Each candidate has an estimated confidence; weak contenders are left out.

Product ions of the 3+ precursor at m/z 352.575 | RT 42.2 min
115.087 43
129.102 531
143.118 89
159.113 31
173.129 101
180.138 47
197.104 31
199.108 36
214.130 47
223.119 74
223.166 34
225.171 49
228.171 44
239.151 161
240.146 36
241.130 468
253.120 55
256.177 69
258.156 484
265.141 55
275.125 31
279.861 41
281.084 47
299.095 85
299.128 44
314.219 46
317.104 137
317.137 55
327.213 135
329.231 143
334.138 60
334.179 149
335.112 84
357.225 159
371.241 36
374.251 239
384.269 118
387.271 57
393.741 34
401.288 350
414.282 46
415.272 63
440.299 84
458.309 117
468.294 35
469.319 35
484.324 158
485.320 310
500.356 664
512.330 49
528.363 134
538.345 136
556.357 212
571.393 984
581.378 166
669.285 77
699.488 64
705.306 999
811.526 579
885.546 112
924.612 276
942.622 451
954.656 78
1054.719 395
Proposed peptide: TRVKAVRIL
Estimated probability: 99%
Not ruled out: -
Calculated monoisotopic mass: 1054.6975 Da
Share of listed intensity explained: 52%
Protein: Thioredoxin-interacting protein (TXNIP, Q9H3M7)
Residues whose order the peaks leave open: none
Peak labels: int. VK = 228.171, b2-H2O+ = 240.146, b2-NH3+ = 241.130, int. RV = 256.177, b2+ = 258.156, int. AVR = 327.213, a3+ = 329.231, b3+ = 357.225, int. RVK = 384.269, y3+ = 401.288, int. AVRI = 440.299, b4-NH3+ = 468.294, y8-NH3++ = 469.319, b4+ = 485.320, y4+ = 500.356, a5+ = 528.363, b5-H2O+ = 538.345, b5+ = 556.357, y5+ = 571.393, y6+ = 699.488, b7+ = 811.526, b8+ = 924.612, y8+ = 954.656

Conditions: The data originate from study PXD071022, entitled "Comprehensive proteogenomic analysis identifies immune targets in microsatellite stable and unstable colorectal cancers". Derived from Homo sapiens. Experimental condition: material: primary tumor tissue (rectum); clinical group: rectum adenocarcinoma; extract: HLA class I peptides (W6/32 immunoprecipitation). Take into account that no protease digestion was applied to these peptides. Instrument | Orbitrap Ascend.